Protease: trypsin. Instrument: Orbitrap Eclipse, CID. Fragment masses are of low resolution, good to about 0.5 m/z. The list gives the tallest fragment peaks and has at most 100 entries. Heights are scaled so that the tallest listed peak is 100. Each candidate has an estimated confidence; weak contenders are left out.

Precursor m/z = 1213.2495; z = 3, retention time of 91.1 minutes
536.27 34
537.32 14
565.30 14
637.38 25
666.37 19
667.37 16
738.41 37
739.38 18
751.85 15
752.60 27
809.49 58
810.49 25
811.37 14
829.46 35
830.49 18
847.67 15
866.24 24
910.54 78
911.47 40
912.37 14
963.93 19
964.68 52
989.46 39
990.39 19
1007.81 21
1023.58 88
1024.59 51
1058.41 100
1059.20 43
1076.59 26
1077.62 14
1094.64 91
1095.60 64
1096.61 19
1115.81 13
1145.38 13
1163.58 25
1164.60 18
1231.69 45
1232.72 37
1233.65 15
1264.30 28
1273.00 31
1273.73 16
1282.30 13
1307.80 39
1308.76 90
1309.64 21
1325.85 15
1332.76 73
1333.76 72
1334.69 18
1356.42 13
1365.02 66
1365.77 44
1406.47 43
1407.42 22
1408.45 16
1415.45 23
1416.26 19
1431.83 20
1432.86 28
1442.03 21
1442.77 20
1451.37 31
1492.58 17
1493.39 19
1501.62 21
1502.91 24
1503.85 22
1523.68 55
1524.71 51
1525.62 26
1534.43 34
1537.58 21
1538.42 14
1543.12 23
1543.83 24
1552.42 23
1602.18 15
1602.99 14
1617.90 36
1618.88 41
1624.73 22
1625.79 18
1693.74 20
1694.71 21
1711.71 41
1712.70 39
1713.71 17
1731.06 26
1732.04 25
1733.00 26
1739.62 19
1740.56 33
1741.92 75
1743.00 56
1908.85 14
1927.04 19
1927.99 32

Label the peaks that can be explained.
536.27 is y(4), 637.38 is y(5), 738.41 is y(6), 809.49 is y(7), 910.54 is y(8), 1023.58 is y(9), 1094.64 is y(10), 1231.69 is y(11), 1332.76 is y(12), 1431.83 is y(13), 1502.91 is y(14), 1617.90 is y(15), 1731.06 is y(16), 866.24 is y(16)²⁺, 1927.04 is y(18), 963.93 is y(18)²⁺, 1007.81 is y(19)²⁺, 1058.41 is y(20)²⁺, 1115.81 is y(21)²⁺, 1537.58 is y(29)²⁺, 565.30 is b(2), 666.37 is b(3), 829.46 is b(4), 989.46 is b(5), 1163.58 is b(7), 1523.68 is b(11), 1624.73 is b(12), 1711.71 is b(13), 1365.02 is b(23)²⁺, 1415.45 is b(24)²⁺, 1693.74 is b(13)-H2O, 1076.59 is b(6) or y(10)-H2O, 739.38 is y(6) isotope, 810.49 is y(7) isotope, 830.49 is b(4) isotope, 911.47 is y(8) isotope, 990.39 is b(5) isotope, 1024.59 is y(9) isotope, 1095.60 is y(10) isotope, 1164.60 is b(7) isotope, 1232.72 is y(11) isotope, 1333.76 is y(12) isotope, 1503.85 is y(14) isotope, 1524.71 is b(11) isotope, 1618.88 is y(15) isotope, 1625.79 is b(12) isotope, 1694.71 is b(13)-H2O isotope, 1712.70 is b(13) isotope, 1732.04 is y(16) isotope

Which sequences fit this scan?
{"[+304.2071]-METYC[+57.0215]SSGSTDTSPVIDAVTHALTATTPYTR": "very strong, 99%"}

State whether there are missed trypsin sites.
There are none.

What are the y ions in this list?
y4, y5, y6, y7, y8, y9, y10, y11, y12, y13, y14, y15, y16, y18, y19, y20, y21 and y29.

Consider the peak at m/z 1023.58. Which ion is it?
Ion: y(9). m/z: 1023.58. Corresponds to the last 9 residues (LTATTPYTR), charge 1+.

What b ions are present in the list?
b2, b3, b4, b5, b7, b11, b12, b13, b23 and b24.